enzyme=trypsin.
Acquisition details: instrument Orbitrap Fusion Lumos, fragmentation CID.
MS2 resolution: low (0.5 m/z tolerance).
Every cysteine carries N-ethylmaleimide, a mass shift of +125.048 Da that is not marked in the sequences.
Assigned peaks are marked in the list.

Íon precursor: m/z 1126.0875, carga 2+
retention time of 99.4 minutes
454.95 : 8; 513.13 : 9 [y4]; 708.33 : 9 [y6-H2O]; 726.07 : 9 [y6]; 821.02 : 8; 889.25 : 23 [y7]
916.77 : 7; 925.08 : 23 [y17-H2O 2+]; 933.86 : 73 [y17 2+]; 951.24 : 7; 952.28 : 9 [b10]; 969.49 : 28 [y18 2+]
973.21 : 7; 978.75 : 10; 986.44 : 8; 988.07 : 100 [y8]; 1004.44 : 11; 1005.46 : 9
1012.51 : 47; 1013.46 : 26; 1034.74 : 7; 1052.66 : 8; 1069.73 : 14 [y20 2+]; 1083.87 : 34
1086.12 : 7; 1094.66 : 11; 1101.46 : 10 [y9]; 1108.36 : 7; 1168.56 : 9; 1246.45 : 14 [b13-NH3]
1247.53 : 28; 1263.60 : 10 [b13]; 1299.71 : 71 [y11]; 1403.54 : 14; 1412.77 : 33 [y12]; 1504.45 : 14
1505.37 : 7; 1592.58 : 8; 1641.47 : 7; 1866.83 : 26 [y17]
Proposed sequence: IISAPAGNDLPTIVYNVNHDK
Estimated probability: 0.99
Chemical formula: C100H159N27O32
Bond coverage: 10 of 20
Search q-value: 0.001
Measured neutral mass: 2250.160 Da
Order not shown by the fragments: I2-S3, P5-D9, P11-T12, N16-V17, N18-K21